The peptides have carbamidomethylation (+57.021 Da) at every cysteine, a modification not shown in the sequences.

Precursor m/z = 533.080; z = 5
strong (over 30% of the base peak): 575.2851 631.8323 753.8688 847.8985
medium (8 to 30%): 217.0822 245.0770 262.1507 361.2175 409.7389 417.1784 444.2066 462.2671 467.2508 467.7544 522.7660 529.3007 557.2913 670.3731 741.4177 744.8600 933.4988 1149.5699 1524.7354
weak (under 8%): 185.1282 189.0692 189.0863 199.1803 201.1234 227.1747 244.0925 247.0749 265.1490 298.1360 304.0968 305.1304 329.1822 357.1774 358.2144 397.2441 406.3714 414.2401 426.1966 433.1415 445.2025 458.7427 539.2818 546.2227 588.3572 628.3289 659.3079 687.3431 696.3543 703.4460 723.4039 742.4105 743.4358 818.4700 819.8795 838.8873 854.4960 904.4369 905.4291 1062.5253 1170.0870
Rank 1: SLQDIIAILGMDELSEDDKLTVSR
Assignment confidence: almost certain
Runners-up: none found
Modified residues: none | Formula: C113H193N29O42S | Bonds covered: 19 of 23 | Protein match: ATP synthase subunit beta (PSYICH_LOCUS10510, A0A9P0GE64) | Position in protein: 423-446 | Residues whose order the peaks leave open: S1-L2, G10-M11, K19-L20, S23-R24
Fragment ions:
| m/z | ion |
|---|---|
| 185.1282 | IA internal |
| 189.0692 | GM internal |
| 189.0863 | SE-CO internal |
| 199.1803 | II-CO internal |
| 201.1234 | b2 |
| 217.0822 | SE internal |
| 227.1747 | II internal |
| 244.0925 | QD internal |
| 245.0770 | DE internal |
| 247.0749 | MD internal |
| 262.1507 | y2 |
| 304.0968 | GMD internal |
| 329.1822 | b3 |
| 357.1774 | LQD internal |
| 361.2175 | y3 |
| 409.7389 | y7++ |
| 417.1784 | LGMD internal |
| 426.1966 | b4-H2O |
| 444.2066 | b4 |
| 458.7427 | y8-NH3++ |
| 462.2671 | y4 |
| 467.2508 | y8++ |
| 467.7544 | y8++ M+1 |
| 522.7660 | y9-H2O++ |
| 529.3007 | a5 |
| 539.2818 | b5-H2O |
| 557.2913 | b5 |
| 575.2851 | y10++ |
| 631.8323 | y11++ |
| 670.3731 | b6 |
| 687.3431 | y12-H2O++ |
| 696.3543 | y12++ |
| 703.4460 | y6 |
| 723.4039 | b7-H2O |
| 741.4177 | b7 |
| 744.8600 | y13-H2O++ |
| 753.8688 | y13++ |
| 818.4700 | y7 |
| 838.8873 | y15-H2O++ |
| 847.8985 | y15++ |
| 854.4960 | b8 |
| 904.4369 | y16++ |
| 933.4988 | y8 |
| 1062.5253 | y9 |
| 1149.5699 | y10 |

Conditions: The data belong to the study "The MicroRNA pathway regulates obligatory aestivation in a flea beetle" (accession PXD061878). This sample is of Psylliodes chrysocephalus origin. Proteolysis: trypsin. The instrument in this experiment was Q Exactive; ions were fragmented by HCD.